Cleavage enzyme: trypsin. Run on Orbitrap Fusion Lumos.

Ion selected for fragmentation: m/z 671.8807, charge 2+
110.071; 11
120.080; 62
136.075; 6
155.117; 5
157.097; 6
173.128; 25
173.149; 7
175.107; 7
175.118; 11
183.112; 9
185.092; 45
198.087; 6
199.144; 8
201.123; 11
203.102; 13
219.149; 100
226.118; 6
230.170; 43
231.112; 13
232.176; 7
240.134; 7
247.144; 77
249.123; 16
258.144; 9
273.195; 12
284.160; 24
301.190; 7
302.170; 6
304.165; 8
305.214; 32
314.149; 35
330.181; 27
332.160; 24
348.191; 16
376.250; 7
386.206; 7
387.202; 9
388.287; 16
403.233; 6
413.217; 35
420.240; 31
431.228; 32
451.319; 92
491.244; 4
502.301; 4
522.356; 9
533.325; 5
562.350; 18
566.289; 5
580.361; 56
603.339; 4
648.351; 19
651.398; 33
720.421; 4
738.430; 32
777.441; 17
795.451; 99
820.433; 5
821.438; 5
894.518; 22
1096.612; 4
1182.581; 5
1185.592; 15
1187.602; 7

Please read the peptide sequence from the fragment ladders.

Precursor (2+) at m/z 671.8807: neutral mass 1341.747 Da.

y ladder (C-terminus first), start = water + proton (19.018):
y1 451.319: +432.301 = K(+304.21)
y2 580.361: +129.042 = E
y3 651.398: +71.037 = A
y4 738.430: +87.032 = S
y5 795.451: +57.021 = G
y6 894.518: +99.067 = V
y8 1096.612: +202.094 = a gap that may be A + M, or T + T (this step gives no order)
Last y ion to MH+: 246.14 = a gap that may be F + V (this step gives no order)

The b ladder begins at 1.007 (a proton) and is read from the N-terminus:
b2 247.144: +246.137 = a gap that may be F + V (this step gives no order)
b3 348.191: +101.047 = T

Between the cleavages of b 348.191 and y 894.518, by the precursor mass: 101.05 = T

Sequence with mass gaps: <gap 246.137>TTVGSAEK[TMTpro].

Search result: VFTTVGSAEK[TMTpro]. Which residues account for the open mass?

Gap 246.137 -> VF (246.137)
Peptide mass: 1341.746 Da (calculated).

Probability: 99%
What each peak is:
m/z 120.080: imm(F)
m/z 157.097: internal VG
m/z 173.128: internal TV-CO
m/z 175.107: internal TT-CO
m/z 183.112: internal TV-H2O
m/z 185.092: internal TT-H2O
m/z 201.123: internal TV
m/z 203.102: internal TT
m/z 219.149: a2
m/z 231.112: internal FT-H2O
m/z 240.134: internal TVG-H2O
m/z 247.144: b2
m/z 249.123: internal FT
m/z 258.144: internal TVG
m/z 284.160: internal TTV-H2O
m/z 302.170: internal TTV
m/z 305.214: tag ion
m/z 330.181: b3-H2O
m/z 348.191: b3
m/z 431.228: b4-H2O
m/z 451.319: y1
m/z 562.350: y2-H2O
m/z 580.361: y2
m/z 651.398: y3
m/z 720.421: y4-H2O
m/z 738.430: y4
m/z 777.441: y5-H2O
m/z 795.451: y5
m/z 894.518: y6
m/z 1096.612: y8